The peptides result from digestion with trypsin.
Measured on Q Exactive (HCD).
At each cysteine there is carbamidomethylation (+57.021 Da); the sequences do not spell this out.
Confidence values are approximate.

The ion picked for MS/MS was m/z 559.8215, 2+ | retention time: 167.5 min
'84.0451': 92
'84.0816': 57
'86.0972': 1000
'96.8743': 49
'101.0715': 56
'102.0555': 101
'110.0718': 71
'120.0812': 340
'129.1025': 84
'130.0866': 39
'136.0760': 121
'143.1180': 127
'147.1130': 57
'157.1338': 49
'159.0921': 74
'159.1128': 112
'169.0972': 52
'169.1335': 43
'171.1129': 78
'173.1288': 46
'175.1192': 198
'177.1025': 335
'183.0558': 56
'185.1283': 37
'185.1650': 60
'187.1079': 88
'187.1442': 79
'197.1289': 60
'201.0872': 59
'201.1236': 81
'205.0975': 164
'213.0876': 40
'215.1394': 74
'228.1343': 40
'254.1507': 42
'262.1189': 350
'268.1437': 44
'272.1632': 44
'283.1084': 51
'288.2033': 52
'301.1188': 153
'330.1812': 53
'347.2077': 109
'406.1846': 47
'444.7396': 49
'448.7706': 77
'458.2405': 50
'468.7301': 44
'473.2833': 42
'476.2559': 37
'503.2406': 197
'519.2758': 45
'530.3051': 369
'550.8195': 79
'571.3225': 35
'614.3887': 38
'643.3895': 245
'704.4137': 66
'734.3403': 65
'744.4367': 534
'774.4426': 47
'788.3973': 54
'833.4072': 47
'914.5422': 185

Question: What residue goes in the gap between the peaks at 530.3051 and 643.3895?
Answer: Observed 113.0844, residue mass 113.0841, matched to leucine or isoleucine (L/I).

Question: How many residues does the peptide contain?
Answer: The peptide is 9 residues long.

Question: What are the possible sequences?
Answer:
1. FNLTIQNLR (very strong, 99%)

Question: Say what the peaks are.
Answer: 84.05 imm Q-NH3, 86.10 imm L/I, 101.07 imm Q, 120.08 imm F, 175.12 y(1), 187.14 internal LT-CO, 197.13 internal LT-H2O, 215.14 internal LT, 228.13 internal NL, 262.12 b(2), 288.20 y(2), 347.21 a(3), 458.24 b(4)-H2O, 476.26 b(4), 530.31 y(4), 550.82 precursor-H2O(2+), 571.32 b(5)-H2O, 643.39 y(5), 744.44 y(6)

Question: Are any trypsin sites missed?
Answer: Count: 0.

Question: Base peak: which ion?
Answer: The signal at m/z 86.0972 is annotated imm L/I: the immonium ion of leucine or isoleucine.